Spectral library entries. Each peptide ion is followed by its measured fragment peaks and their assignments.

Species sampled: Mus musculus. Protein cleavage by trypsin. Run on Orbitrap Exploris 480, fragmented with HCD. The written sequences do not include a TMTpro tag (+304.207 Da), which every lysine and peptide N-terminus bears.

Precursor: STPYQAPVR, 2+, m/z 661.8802
	1162.609(100)
	1167.626(89)
	1161.609(73)
	1166.621(69)
	1165.618(57)
	175.120(29) [y1]
	354.215(27) [y3-NH3]
	830.456(24) [y7]
	794.474(22)
	881.472(18) [b5]
	389.184(17)
	1160.611(16)
	952.511(15) [b6]
	493.297(14) [b2]
	392.249(13) [b1]
	753.414(12) [b4]
	1150.603(12)
	442.279(12) [y4]
	230.172(12)
	371.242(11) [y3]
	1145.585(11)
	1124.603(11)
	693.425(10)
	1018.534(10)
	169.134(10)
	240.136(10)
	1144.587(10)
	305.216(10) [intact tag]
	1093.582(9)
	725.422(9) [a4]
	451.323(9)
	233.181(9)
	1117.582(9)
	197.129(8)
	1090.571(8)
	931.500(8) [y8]
	311.173(7)
	1149.600(7)
	1189.606(7)
	547.363(7)
	636.403(7)
	1195.615(6)
	1119.584(6)
	639.862(6)
	173.129(6)
	143.119(5)
	1148.592(5)
	1197.625(5)
	260.125(5)
	1147.594(5)
	853.478(5) [a5]
	258.147(5)
	232.178(5)
	475.286(5) [b2-H2O]
	199.145(5)
	299.136(5)
	1122.592(5)
	201.124(5)
	418.301(5)
	460.220(4)
	425.250(4) [y4-NH3]
	575.853(4)
	835.393(4)
	248.195(4)
	1193.616(4)
	231.154(4)
	693.640(4)
	176.957(4)
	723.976(4)
	314.398(4)
	291.210(4)
	313.104(4)
	382.247(4)
	1192.612(4)
	490.254(4)
	745.394(4)
	519.545(3)
	844.810(3)
	299.465(3)
	225.615(3)
	164.746(3)
	153.977(3)
	242.627(3)
Match probability: 90%

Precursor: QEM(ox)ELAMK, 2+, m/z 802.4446
	770.443(100) [p-CH4SO++]
	451.323(45) [y1]
	1384.762(42)
	1378.748(33)
	653.401(32) [y3]
	230.172(31)
	582.364(31) [y2]
	1382.752(31)
	774.399(31) [b4-CH4SO]
	887.485(23) [b5-CH4SO]
	1380.748(22)
	562.318(21) [b2]
	1089.561(20) [b7-CH4SO]
	433.275(19) [b1]
	727.926(19)
	1022.522(19) [b6]
	305.216(18) [intact tag]
	226.560(17)
	766.485(16) [y4]
	727.424(16)
	958.524(16) [b6-CH4SO]
	645.356(16) [b3-CH4SO]
	1174.322(15)
	1094.734(15)
	1107.607(14) [y7-CH4SO]
	286.855(14)
	1153.569(14) [b7]
	642.667(14)
	153.296(13)
	1442.738(13)
	621.258(13)
	156.979(13)
	895.525(13) [y5]
	405.281(13) [a1]
	855.395(12)
	1652.399(12)
	429.502(12)
	1143.534(12)
	300.236(12)
	145.106(12)
	123.245(12)
	122.884(11)
	160.951(11)
	184.299(11)
Match probability: 99%

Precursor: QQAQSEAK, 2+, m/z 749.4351
	433.275(100) [b1]
	1342.735(89)
	522.361(79) [y2]
	1341.740(78)
	738.437(66) [y4]
	561.333(63) [b2]
	1336.729(60)
	976.507(60) [b6]
	305.216(58) [intact tag]
	632.373(55) [b3]
	230.172(54)
	1325.195(48)
	288.083(44)
	730.529(44)
	549.711(42)
	362.730(42)
	844.869(42)
	120.307(40)
	448.344(40)
	192.195(40)
	988.697(40)
	1155.100(39)
	488.576(39)
	174.879(39)
	690.644(38)
	175.119(35)
Match probability: 98%

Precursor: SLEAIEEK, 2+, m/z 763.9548
	451.322(100) [y1]
	705.414(94) [b4]
	1370.776(84)
	305.216(79) [intact tag]
	175.120(72)
	634.376(67) [b3]
	1369.775(64)
	230.172(63)
	675.345(59)
	818.497(55) [b5]
	392.248(51) [b1]
	136.076(50)
	709.409(48) [y3]
	404.285(47)
	120.081(46)
	580.365(44) [y2]
	947.542(40) [b6]
	1366.770(39)
	822.492(37) [y4]
	333.190(35)
	388.290(34)
	1365.767(31)
	1076.583(27) [b7]
	505.333(26) [b2]
	1222.691(25)
	565.366(24)
	893.530(22) [y5]
	1297.738(21)
	376.290(19)
	448.216(18)
	1022.573(17) [y6]
	657.333(17)
	199.109(17)
	233.181(16)
	565.807(16)
	1353.765(16)
	122.072(16)
	158.093(15)
	731.407(14)
	761.489(14)
	420.243(14)
	213.088(14)
	284.125(14)
	988.555(14)
	226.120(13)
	790.501(13) [a5]
	548.375(13)
	755.450(13) [p-H2O++ isotope]
	1348.743(13)
	269.126(12)
	517.369(12)
	200.104(12)
	246.158(12)
	143.082(11)
	173.150(11)
	143.119(11)
	515.224(11)
	159.093(11)
	677.419(11) [a4]
	691.397(11) [y3-H2O]
	483.222(10)
	157.134(10)
	141.103(10)
	155.082(10)
	477.339(10) [a2]
	718.446(10)
	232.178(10)
	215.104(10)
	183.114(10)
	1015.673(10)
	227.104(10)
	1352.758(10)
	279.110(10)
	272.173(9)
	412.183(9)
	181.098(9)
	322.242(9)
	228.136(9)
	232.142(9)
	986.398(8)
	179.171(8)
	268.167(8)
	742.892(8)
	644.328(8)
	565.308(8)
	209.093(8)
	562.356(8) [y2-H2O]
	931.437(8)
	193.098(8)
	473.247(8)
	243.135(8)
	167.082(8)
	561.302(8)
	754.947(8) [p-H2O++]
	542.296(7)
	256.131(7)
	303.215(7)
	606.383(7) [a3]
	185.129(7)
	235.574(7)
Match probability: 99%